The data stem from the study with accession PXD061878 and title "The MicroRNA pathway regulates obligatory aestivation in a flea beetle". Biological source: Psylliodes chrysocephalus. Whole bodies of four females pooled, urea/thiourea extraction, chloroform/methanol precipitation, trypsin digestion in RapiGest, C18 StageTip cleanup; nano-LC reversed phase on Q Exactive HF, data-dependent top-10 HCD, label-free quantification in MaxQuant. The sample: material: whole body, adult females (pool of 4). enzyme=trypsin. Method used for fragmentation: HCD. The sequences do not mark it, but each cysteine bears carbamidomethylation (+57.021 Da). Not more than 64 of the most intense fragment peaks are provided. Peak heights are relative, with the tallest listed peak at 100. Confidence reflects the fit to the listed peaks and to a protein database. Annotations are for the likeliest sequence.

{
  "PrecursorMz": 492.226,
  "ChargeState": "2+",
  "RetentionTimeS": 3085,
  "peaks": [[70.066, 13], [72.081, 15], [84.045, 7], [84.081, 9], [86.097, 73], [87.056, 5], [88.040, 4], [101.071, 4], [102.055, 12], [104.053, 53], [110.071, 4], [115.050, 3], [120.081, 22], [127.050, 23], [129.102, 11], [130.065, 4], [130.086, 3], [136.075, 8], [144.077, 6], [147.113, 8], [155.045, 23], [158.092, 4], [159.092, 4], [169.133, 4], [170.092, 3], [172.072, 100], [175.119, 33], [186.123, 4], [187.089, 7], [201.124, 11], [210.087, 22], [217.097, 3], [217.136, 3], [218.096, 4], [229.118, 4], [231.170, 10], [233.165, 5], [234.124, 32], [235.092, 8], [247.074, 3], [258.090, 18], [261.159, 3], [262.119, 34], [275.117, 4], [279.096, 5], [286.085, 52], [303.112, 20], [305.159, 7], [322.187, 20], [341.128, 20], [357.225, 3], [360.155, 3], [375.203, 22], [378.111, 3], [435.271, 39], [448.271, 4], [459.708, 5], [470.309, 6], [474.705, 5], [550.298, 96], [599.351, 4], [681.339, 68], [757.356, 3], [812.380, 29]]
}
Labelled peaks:
  86.097 imm L/I
  87.056 imm N
  88.040 imm D
  104.053 imm M
  120.081 imm F
  144.077 a2
  155.045 b2-NH3
  158.092 y1-NH3
  172.072 b2
  175.119 y1
  201.124 internal DL-CO
  229.118 internal DL
  233.165 internal LF-CO
  247.074 internal MD
  261.159 internal LF
  275.117 a3
  286.085 b3-NH3
  303.112 b3
  305.159 y2-NH3
  322.187 y2
  435.271 y3
  550.298 y4
  681.339 y5
  812.380 y6
Sequence: GNMMDLFR
Conf.: high
Modifications: none; Molecular formula: C41H66N12O12S2; Monoisotopic mass: 982.4365 Da; Cleavages seen: 6 of 7; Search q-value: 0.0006; Protein's organism: Psylliodes chrysocephalus; Measured neutral mass: 982.437 Da; Residues the ladder does not order: G1-N2